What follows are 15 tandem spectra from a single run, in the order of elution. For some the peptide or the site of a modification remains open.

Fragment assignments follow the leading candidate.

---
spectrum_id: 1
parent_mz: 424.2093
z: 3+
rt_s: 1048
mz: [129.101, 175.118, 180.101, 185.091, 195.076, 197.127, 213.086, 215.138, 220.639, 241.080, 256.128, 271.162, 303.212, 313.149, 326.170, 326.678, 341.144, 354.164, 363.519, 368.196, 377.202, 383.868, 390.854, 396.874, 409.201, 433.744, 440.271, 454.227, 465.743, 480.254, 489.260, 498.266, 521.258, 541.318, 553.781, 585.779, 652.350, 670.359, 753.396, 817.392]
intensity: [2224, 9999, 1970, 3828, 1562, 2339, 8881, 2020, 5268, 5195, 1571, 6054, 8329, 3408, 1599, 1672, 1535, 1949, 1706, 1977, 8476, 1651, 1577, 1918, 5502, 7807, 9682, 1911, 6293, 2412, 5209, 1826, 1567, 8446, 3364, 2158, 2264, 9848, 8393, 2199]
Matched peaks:
mz,ion
175.12,y1
185.09,int TE[-18.0106]-CO
195.08,int TE[-18.0106]-H2O
213.09,int TE[-18.0106]
220.64,y3++
271.16,y4++
303.21,y2
313.15,a4
326.17,int TE[-18.0106]L
326.68,y5-H2O++
341.14,b4
377.20,y6-CH4SO++
409.20,y6++
433.74,y7-CH4SO++
440.27,y3
454.23,b5
465.74,y7++
489.26,y8-CH4SO++
521.26,y8++
541.32,y4
652.35,y5-H2O
670.36,y5
753.40,y6-CH4SO
817.39,y6
Proposed peptide: GATE[-18.0106]LM[+15.9949]ETHKR (high) or GAT[-18.0106]ELM[+15.9949]ETHKR (very low)
Chemical formula: C52H87N17O18S
Matched intensity: 78%
Precursor neutral mass: 1269.606 Da
Residues the ladder does not order: G1-T3

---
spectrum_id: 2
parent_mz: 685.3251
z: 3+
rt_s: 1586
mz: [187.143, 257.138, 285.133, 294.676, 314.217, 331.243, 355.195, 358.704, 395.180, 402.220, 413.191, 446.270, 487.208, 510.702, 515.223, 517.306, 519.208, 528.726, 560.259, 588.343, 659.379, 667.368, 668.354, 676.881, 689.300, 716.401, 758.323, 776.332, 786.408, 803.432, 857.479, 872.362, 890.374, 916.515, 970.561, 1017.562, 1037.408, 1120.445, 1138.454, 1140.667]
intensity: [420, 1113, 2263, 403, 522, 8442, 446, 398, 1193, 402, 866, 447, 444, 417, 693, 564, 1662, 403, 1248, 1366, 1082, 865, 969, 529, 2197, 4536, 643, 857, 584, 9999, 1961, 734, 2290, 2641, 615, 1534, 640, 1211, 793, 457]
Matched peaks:
mz,ion
257.14,a2
285.13,b2
294.68,y5++
314.22,y2-NH3
331.24,y2
358.70,y7++
395.18,b3-H2O
402.22,y8++
413.19,b3
446.27,y3
517.31,y4
519.21,b8++
560.26,b4
588.34,y5
659.38,y6
689.30,b5
716.40,y7
758.32,b6-H2O
776.33,b6
786.41,y8-NH3
803.43,y8
872.36,b7-H2O
890.37,b7
916.52,y9
1017.56,y10
1037.41,b8
1120.45,b9-H2O
1138.45,b9
Proposed peptide: HFQFESNM[+15.9949]TLSGAAADK[+28.0313]R (moderate) or HFQFESNM[+15.9949]TLSGAAADKR[+28.0313] (very low)
Precursor neutral mass: 2052.953 Da

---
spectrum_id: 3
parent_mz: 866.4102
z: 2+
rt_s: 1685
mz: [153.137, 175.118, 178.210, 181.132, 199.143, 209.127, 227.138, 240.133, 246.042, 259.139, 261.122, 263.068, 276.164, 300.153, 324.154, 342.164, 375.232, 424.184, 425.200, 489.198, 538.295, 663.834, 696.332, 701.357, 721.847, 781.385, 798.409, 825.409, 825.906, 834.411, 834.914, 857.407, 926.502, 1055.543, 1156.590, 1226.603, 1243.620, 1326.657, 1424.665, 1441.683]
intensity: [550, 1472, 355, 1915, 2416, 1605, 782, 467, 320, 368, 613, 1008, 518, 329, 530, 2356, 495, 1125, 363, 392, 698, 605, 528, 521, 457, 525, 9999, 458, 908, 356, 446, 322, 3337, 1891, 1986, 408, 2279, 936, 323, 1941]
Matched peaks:
mz,ion
175.12,y1
199.14,a2
209.13,b2-H2O
227.14,b2
259.14,y2-NH3
261.12,int PY
263.07,int DM[+15.9949]
276.16,y2
324.15,b3-H2O
342.16,b3
375.23,y3
424.18,int PYY
425.20,b4-CH4SO
489.20,b4
538.30,y4
701.36,y5
781.39,y6-NH3
798.41,y6
834.41,precursor-CH4SO++
834.91,precursor-CH4SO++ 13C
857.41,precursor-H2O++
926.50,y7
1055.54,y8
1156.59,y9
1226.60,y10-NH3
1243.62,y10
1326.66,y11-CH4SO
1441.68,y12-CH4SO
Proposed peptide: [+42.0106]-ALDM[+15.9949]STEKPYYVTR (high)
Chemical formula: C76H118N18O26S
Matched intensity: 85%
Precursor neutral mass: 1730.806 Da
Residues the ladder does not order: A1-L2

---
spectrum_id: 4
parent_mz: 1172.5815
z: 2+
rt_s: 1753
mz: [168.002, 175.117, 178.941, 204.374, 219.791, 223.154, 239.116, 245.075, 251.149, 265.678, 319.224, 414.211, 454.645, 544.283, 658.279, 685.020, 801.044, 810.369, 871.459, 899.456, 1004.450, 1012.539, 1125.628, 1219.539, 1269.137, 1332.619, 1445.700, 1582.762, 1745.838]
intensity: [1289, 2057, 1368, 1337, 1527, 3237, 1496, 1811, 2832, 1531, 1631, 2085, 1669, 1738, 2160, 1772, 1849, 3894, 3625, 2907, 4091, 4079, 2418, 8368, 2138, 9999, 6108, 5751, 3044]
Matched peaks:
mz,ion
175.12,y1
223.15,int HI-CO
245.08,int DE
251.15,int HI
414.21,int LYH
810.37,y7
871.46,a7
899.46,b7
1004.45,y8
1012.54,b8
1125.63,b9
1219.54,y10
1332.62,y11
1445.70,y12
1582.76,y13
1745.84,y14
Proposed peptide: LKDELYHIISQH[+57.0215]SGQSFER (low)
Precursor neutral mass: 2343.148 Da

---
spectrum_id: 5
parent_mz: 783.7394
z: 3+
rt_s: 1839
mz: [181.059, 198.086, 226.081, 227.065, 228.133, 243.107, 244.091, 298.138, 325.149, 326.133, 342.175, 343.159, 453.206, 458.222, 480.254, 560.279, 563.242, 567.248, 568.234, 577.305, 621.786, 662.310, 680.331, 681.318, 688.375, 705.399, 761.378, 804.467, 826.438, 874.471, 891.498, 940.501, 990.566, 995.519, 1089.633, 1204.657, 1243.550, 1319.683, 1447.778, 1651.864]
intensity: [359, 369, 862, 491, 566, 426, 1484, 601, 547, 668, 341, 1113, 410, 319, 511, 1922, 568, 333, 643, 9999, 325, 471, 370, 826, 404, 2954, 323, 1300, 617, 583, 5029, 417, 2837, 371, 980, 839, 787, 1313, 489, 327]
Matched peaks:
mz,ion
226.08,b2-H2O
227.07,b2-NH3
228.13,int VQ
243.11,int QN
244.09,b2
325.15,b3-H2O
326.13,b3-NH3
342.18,int VQN
343.16,b3
453.21,b4-H2O
458.22,int KDDV
480.25,y4
560.28,y5-NH3
567.25,b5-H2O
568.23,b5-NH3
577.31,y5
621.79,b11-H2O++
680.33,b12++
681.32,b6-NH3
688.38,y6-NH3
705.40,y6
804.47,y7
826.44,y15++
874.47,y8-NH3
891.50,y8
990.57,y9
995.52,y18-NH3++
1089.63,y10
1204.66,y11
1243.55,b11-NH3
1319.68,y12
1447.78,y13
1651.86,y15
Proposed peptide: QDVQNLGFKDDVVSVKPGYGR[+28.0313] (high)
Chemical formula: C104H165N29O33
Matched intensity: 93%
Precursor neutral mass: 2348.196 Da
Residues the ladder does not order: Q1-D2, Q4-L6, G7-F8, G18-R21

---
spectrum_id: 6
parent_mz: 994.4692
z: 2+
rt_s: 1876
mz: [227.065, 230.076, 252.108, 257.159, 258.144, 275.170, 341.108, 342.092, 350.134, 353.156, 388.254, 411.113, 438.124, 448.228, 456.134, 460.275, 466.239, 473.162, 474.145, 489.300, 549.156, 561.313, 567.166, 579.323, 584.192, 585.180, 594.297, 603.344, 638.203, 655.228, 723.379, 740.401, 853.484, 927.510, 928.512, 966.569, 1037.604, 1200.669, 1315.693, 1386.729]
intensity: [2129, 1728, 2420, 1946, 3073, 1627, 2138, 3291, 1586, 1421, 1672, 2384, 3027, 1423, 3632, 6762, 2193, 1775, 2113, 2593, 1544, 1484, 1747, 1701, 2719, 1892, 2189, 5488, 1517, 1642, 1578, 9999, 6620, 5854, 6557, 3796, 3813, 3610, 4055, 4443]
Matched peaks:
mz,ion
227.07,b2-H2O
230.08,int DN
252.11,int HN
257.16,y2-H2O
258.14,y2-NH3
275.17,y2
341.11,b3-H2O
342.09,b3-NH3
350.13,int ADY
353.16,int HNT
388.25,y3
456.13,b4-H2O
466.24,int IHNT
473.16,int DNN[+0.9840]Q
474.15,b4
489.30,y4
584.19,b5-H2O
585.18,b5-NH3
603.34,y5
655.23,b6-H2O
723.38,y6-NH3
740.40,y6
853.48,y7
966.57,y8
1037.60,y9
1200.67,y10
1315.69,y11
1386.73,y12
Proposed peptide: EDNN[+0.9840]QADYAIIHNTLQK (moderate) or EDN[+0.9840]NQADYAIIHNTLQK (very low)
Precursor neutral mass: 1986.924 Da

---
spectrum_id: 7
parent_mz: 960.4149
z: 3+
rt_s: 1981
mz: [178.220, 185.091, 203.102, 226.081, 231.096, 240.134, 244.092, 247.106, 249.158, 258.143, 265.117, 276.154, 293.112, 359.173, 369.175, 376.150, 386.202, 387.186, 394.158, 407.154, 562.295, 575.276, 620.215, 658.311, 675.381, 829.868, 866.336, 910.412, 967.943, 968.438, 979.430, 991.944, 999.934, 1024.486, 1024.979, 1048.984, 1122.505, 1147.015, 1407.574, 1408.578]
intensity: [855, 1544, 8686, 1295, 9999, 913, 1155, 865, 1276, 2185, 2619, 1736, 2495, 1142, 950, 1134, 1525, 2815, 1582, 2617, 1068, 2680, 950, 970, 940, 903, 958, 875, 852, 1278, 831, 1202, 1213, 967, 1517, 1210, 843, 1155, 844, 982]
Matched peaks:
mz,ion
203.10,a2
226.08,int EN-H2O
231.10,b2
244.09,int EN
258.14,y2-H2O
265.12,int EY-CO
276.15,y2
293.11,int EY
376.15,b3-H2O
386.20,y3-H2O
387.19,y3-NH3
394.16,b3
407.15,int YEN
575.28,y5
620.22,b5-NH3
910.41,y15++
979.43,y8
991.94,y16++
1407.57,y12
1408.58,y12 13C
Proposed peptide: TEYENM[+15.9949]LYLE[+14.0157]RPGC[+57.0215]NLC[+57.0215]MGNQEK (very low)
Precursor neutral mass: 2878.223 Da

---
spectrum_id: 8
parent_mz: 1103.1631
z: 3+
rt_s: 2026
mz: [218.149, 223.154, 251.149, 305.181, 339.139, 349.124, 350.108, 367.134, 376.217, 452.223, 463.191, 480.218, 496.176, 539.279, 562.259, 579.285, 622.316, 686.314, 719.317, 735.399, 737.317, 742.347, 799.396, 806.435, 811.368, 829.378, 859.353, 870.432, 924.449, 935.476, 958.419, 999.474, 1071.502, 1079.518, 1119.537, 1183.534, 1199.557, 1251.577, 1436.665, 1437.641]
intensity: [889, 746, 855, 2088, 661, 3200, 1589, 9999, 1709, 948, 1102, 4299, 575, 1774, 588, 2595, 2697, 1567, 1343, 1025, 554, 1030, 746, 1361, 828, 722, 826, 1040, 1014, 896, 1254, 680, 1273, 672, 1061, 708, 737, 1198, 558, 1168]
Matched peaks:
mz,ion
218.15,y2
223.15,int HI-CO
251.15,int HI
305.18,y3
339.14,a3
349.12,b3-H2O
350.11,b3-NH3
367.13,b3
376.22,y4
452.22,a4
463.19,b4-NH3
480.22,b4
539.28,y5
562.26,b5-NH3
579.29,b5
622.32,y6-CH4SO
686.31,y6
719.32,b13++
735.40,y7-CH4SO
742.35,b6
799.40,y7
806.44,y8-CH4SO
811.37,b7-H2O
829.38,b7
870.43,y8
924.45,b8-H2O
935.48,y9-CH4SO
999.47,y9
1079.52,b9
1251.58,b11
1436.67,y13-CH4SO
1437.64,b13
Proposed peptide: DNHIVYSLHGDGELQEGQNW[+15.9949]EAIM[+15.9949]YASAK (moderate)
Precursor neutral mass: 3306.467 Da

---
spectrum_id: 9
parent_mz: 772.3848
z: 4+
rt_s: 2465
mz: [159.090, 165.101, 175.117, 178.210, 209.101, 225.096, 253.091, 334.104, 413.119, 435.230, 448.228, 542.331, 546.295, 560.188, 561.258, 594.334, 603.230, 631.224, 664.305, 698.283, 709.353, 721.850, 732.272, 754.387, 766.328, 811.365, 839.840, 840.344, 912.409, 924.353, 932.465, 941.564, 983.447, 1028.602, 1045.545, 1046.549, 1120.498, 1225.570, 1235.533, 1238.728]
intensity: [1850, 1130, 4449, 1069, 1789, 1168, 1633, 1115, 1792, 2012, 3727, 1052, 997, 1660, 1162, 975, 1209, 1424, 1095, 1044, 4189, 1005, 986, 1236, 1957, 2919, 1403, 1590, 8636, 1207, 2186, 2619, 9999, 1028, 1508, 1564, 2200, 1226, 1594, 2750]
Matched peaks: none
Proposed peptide: none found
Precursor neutral mass: 3085.510 Da

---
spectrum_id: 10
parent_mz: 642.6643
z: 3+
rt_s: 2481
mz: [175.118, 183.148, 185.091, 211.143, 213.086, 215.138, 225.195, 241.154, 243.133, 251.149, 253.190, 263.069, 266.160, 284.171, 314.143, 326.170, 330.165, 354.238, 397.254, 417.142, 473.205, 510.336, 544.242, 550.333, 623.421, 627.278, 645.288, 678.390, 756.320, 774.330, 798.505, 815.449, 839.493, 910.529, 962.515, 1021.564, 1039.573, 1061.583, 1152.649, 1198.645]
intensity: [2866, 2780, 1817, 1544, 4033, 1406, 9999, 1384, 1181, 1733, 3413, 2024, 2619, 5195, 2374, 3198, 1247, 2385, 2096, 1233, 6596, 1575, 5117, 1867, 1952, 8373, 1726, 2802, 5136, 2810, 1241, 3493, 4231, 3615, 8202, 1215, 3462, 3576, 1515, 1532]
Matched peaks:
mz,ion
183.15,a2
211.14,b2
215.14,int EI-CO
243.13,int EI
251.15,int LH
263.07,int DM[+15.9949]
266.16,y2-H2O
284.17,y2
326.17,b3
330.17,int SEL
397.25,y3
473.21,b4
510.34,y4
544.24,b5
623.42,y5
627.28,b6-H2O
645.29,b6
756.32,b7-H2O
774.33,b7
839.49,y7
910.53,y8
1021.56,y9-H2O
1039.57,y9
1152.65,y10
Proposed peptide: [+26.0157]-LADM[+15.9949]ATEIEASELLLHK (high)
Matched intensity: 58%
Precursor neutral mass: 1924.971 Da
Residues the ladder does not order: L1-A2, S11-E12, H16-K17

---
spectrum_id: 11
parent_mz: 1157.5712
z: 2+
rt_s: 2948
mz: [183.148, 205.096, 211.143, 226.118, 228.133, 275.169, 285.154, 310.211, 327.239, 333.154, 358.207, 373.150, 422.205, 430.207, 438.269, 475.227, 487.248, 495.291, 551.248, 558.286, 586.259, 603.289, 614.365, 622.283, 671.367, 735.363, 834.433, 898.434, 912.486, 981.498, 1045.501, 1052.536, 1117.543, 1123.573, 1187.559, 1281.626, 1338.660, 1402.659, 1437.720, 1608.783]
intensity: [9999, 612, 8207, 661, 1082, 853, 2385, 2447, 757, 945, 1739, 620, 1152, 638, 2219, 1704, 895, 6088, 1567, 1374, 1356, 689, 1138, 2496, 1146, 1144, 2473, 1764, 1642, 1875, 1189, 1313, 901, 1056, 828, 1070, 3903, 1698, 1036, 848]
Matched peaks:
mz,ion
183.15,a2
205.10,int GF
211.14,b2
228.13,int VQ
275.17,y3
285.15,int VQG
310.21,b3
333.15,int QGF
358.21,y4-CH4SO
422.21,y4
438.27,b4
487.25,y5-CH4SO
495.29,b5
551.25,y5
558.29,y6-CH4SO
622.28,y6
671.37,y7-CH4SO
735.36,y7
834.43,y8-CH4SO
898.43,y8
912.49,b9
981.50,y9-CH4SO
1045.50,y9
1052.54,y10-CH4SO
1123.57,y11-CH4SO
1187.56,y11
1338.66,y14-CH4SO
1402.66,y14
1608.78,y17-CH4SO
Proposed peptide: [+26.0157]-AIVQGFGNVGSAAAFYLAEM[+15.9949]GAK (high)
Matched intensity: 86%
Precursor neutral mass: 2313.128 Da
Residues the ladder does not order: A1-I2, F6-V9, G10-A12, G21-K23

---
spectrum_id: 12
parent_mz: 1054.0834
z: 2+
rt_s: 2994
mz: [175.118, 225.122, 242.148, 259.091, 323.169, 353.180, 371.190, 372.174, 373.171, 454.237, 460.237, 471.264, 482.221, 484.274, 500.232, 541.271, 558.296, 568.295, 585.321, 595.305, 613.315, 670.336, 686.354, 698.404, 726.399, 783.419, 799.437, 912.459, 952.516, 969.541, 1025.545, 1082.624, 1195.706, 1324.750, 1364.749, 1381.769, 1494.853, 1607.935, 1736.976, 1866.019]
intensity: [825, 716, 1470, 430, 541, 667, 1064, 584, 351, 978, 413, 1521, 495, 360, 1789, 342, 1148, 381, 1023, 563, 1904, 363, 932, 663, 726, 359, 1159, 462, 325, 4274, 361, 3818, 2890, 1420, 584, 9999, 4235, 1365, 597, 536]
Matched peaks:
mz,ion
175.12,y1
225.12,b2-NH3
242.15,b2
259.09,int EE
353.18,b3-H2O
371.19,b3
372.17,int EEL
454.24,y4-NH3
471.26,y4
482.22,b4-H2O
500.23,b4
541.27,y5-NH3
558.30,y5
585.32,a5
595.31,b5-H2O
613.32,b5
686.35,y6
698.40,a6
726.40,b6
783.42,b7
799.44,y7
912.46,b8
952.52,y9-NH3
969.54,y9
1025.55,b9
1082.62,y10
1195.71,y11
1324.75,y12
1364.75,y13-NH3
1381.77,y13
1494.85,y14
1607.94,y15
1736.98,y16
1866.02,y17
Proposed peptide: [+26.0157]-SKEELIGEIIGLLQSPAQR (low)
Precursor neutral mass: 2106.152 Da

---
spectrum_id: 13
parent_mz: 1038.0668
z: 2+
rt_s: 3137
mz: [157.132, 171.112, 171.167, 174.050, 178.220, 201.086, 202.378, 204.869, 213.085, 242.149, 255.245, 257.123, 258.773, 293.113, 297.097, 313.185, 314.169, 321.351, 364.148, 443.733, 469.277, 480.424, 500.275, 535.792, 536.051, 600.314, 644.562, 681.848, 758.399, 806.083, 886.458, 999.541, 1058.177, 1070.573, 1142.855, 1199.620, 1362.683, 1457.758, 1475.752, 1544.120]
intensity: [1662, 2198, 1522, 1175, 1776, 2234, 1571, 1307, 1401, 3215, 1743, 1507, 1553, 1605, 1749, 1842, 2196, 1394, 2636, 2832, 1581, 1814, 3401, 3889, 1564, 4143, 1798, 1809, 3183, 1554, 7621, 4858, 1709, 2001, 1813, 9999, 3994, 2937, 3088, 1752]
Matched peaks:
mz,ion
171.11,int GL
201.09,int AE
242.15,int IQ
257.12,int QAG
293.11,int EY
313.19,int QIA
314.17,int IAE
364.15,int AEY
500.28,b10++
535.79,b11++
600.31,b12++
681.85,b13++
758.40,b8
886.46,b9
999.54,b10
1070.57,b11
1199.62,b12
1362.68,b13
1457.76,b14-H2O
Proposed peptide: KGAATN[+0.9840]TIQIAEYLIQAGLV (moderate)
Precursor neutral mass: 2074.119 Da

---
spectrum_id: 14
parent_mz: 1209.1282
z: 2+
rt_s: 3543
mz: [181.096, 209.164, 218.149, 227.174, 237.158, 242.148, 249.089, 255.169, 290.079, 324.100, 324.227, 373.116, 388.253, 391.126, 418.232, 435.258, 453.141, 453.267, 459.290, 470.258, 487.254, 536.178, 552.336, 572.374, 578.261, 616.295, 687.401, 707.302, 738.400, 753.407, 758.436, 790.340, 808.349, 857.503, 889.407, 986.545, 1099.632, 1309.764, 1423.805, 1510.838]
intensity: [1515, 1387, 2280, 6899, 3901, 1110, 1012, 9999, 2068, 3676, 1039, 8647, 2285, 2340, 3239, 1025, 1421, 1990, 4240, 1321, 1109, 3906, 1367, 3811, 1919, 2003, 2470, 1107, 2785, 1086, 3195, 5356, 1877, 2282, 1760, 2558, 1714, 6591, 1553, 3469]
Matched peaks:
mz,ion
218.15,y2
227.17,a2
237.16,b2-H2O
242.15,int IAG
255.17,b2
290.08,int C[+57.0215]E
324.10,int YC[+57.0215]
324.23,int PLL
373.12,int C[+57.0215]ET-H2O
388.25,y4
391.13,int C[+57.0215]ET
418.23,b3
453.14,int YC[+57.0215]E
453.27,int PLLE
459.29,y5
552.34,int PLLEV
572.37,y6
578.26,b4
687.40,y7
707.30,b5
758.44,y8
790.34,b6-H2O
808.35,b6
857.50,y9
889.41,b7-H2O
986.55,y10
1099.63,y11
1309.76,y13
1423.81,y14
1510.84,y15
Proposed peptide: [+42.0106]-VLYC[+57.0215]ETVSNPLLEVADIAGLAK (high)
Chemical formula: C108H177N25O35S
Matched intensity: 85%
Precursor neutral mass: 2416.242 Da
Residues the ladder does not order: V1-L2, P10-L11, G19-L20, A21-K22

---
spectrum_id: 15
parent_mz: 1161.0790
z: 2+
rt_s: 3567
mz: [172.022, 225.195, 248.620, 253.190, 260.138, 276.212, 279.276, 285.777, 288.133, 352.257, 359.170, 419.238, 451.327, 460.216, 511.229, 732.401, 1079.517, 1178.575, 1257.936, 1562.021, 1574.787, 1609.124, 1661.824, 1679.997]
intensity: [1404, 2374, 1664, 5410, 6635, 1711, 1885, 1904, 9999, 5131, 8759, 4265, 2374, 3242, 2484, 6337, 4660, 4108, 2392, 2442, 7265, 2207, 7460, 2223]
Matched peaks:
mz,ion
260.14,a2
288.13,b2
359.17,b3
419.24,y3
460.22,b4
732.40,y6
1079.52,y9
1178.58,y10
1574.79,y13
1661.82,y14
Proposed peptide: [+26.0157]-NFATSISPWIVTMDALEPFR (very low)
Precursor neutral mass: 2320.143 Da

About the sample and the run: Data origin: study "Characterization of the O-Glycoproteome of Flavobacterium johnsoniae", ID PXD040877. Organism(s): Flavobacterium johnsoniae UW101. Experimental condition: strain: UW101; material: soluble fraction; extract: SDS-PAGE gel bands, trypsin digest. Enzymatic digestion was performed using trypsin. Acquired on Orbitrap Fusion Lumos.